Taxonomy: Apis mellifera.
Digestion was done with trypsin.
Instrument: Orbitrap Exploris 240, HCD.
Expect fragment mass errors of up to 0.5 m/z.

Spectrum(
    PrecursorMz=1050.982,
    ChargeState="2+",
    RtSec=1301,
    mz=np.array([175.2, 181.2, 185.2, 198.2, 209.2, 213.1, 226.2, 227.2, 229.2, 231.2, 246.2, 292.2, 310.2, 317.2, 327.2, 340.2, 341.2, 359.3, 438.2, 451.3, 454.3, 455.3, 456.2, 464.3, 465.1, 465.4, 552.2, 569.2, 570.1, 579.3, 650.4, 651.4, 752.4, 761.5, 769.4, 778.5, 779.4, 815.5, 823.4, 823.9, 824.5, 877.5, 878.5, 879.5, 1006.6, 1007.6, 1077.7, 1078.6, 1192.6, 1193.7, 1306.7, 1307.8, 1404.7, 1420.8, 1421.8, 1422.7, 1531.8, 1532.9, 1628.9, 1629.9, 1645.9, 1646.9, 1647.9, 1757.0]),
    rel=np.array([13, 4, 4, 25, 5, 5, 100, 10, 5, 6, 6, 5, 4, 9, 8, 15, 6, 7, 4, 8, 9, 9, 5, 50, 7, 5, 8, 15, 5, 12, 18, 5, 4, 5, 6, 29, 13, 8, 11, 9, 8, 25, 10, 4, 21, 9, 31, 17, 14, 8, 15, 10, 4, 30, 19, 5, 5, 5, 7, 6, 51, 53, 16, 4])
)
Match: ETPQPQNNDAEVQADFAAR
ID confidence: high
Modified residues: none
Chemical formula: C87H133N27O34
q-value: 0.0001
Peak assignments: y1 = 175.2, b2-H2O = 213.1, y2-NH3 = 229.2, b2 = 231.2, y2 = 246.2, b3-H2O = 310.2, y3 = 317.2, b4-H2O = 438.2, b4 = 456.2, y4 = 464.3, y5 = 579.3, y6 = 650.4, y6 13C = 651.4, y7-NH3 = 761.5, y7 = 778.5, y7 13C = 779.4, y15 2+ = 823.4, y8 = 877.5, y8 13C = 878.5, y9 = 1006.6, y9 13C = 1007.6, y10 = 1077.7, y10 13C = 1078.6, y11 = 1192.6, y11 13C = 1193.7, y12 = 1306.7, y12 13C = 1307.8, y13 = 1420.8, y13 13C = 1421.8, y14-NH3 = 1531.8, y14-NH3 13C = 1532.9, y15-NH3 = 1628.9, y15-NH3 13C = 1629.9, y15 = 1645.9, y15 13C = 1646.9